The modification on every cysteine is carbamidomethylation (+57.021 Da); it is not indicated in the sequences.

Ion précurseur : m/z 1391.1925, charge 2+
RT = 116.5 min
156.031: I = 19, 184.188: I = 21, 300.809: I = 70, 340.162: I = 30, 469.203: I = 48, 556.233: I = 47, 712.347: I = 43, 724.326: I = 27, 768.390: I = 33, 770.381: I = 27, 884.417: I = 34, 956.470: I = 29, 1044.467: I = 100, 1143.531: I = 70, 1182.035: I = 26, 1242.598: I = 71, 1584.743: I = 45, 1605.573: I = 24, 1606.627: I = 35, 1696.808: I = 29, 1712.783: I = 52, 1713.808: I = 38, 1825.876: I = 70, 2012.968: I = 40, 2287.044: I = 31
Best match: TLSPNQESVIQNEVVVCATSTDYVK [90%]
Modified residues: only the fixed ones; Monoisotopic mass: 2780.3538 Da; Matched intensity: 60%; Protein's organism: Rattus norvegicus; Observed mass: 2780.370 Da; Residues the ladder does not order: T1-E7, S8-V9, N12-V14, C17-T19, S20-K25
Labelled peaks:
340.162  PNQ internal
469.203  PNQE internal
556.233  PNQES internal
712.347  y6
770.381  b7
956.470  b9
1044.467  y9
1143.531  y10
1242.598  y11
1584.743  y14
1712.783  y15
1825.876  y16

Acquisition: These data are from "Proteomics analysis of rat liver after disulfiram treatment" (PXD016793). Organism: Rattus norvegicus. Sample details: strain: Sprague-Dawley; material: liver; treatment: none (standard diet alone); dose: 0 mg/kg body weight; medium: standard diet; time: 12 weeks. Peptides were generated by digestion with trypsin. The measurements used Q Exactive as the mass spectrometer and HCD for fragmentation.